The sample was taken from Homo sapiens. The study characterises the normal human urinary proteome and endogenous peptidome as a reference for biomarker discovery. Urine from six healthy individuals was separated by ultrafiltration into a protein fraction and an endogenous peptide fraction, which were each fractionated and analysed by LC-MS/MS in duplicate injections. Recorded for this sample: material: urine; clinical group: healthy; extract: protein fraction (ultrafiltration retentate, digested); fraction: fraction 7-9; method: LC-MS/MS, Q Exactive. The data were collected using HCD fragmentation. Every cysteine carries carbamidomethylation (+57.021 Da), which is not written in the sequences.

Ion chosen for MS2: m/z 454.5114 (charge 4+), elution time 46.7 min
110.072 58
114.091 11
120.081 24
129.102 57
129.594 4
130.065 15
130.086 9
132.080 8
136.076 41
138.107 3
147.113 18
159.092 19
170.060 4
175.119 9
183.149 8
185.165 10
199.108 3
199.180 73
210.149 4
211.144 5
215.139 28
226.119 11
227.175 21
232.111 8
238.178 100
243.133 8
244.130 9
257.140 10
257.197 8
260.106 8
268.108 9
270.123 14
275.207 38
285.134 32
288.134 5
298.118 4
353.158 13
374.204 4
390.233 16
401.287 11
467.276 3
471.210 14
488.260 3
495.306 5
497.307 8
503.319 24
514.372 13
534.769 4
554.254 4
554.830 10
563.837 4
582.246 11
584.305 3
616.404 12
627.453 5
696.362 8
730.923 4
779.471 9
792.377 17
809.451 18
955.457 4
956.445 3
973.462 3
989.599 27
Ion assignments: 147.113 = y_1; 275.207 = y_2; 138.107 = y_2^2; 390.233 = y_3; 503.319 = y_4; 616.404 = y_5; 779.471 = y_6; 989.599 = y_8; 495.306 = y_8^2; 563.837 = y_9^2; 227.175 = b_2; 129.102 = y_1-18; 130.086 = y_1-17; 257.197 = y_2-18; 129.594 = y_2-17^2; 554.830 = y_9-18^2; 199.180 = a_2; 183.149 = int(PL-28); 211.144 = int(PL); 215.139 = int(LE-28); 243.133 = int(LE); 244.130 = int(DK); 257.140 = int(FH-28); 285.134 = int(FH); 374.204 = int(PLY); 110.072 = imm. H; 120.081 = imm. F; 136.076 = imm. Y; 159.092 = imm. W
Top hit: LLEWFHPLYLLDKK [almost certain, 99%]
Modifications: none
Elemental formula: C91H135N19O20
Monoisotopic mass: 1814.0131 Da
Error: +1.9 ppm
Matched intensity: 61%
Protein's organism: Homo sapiens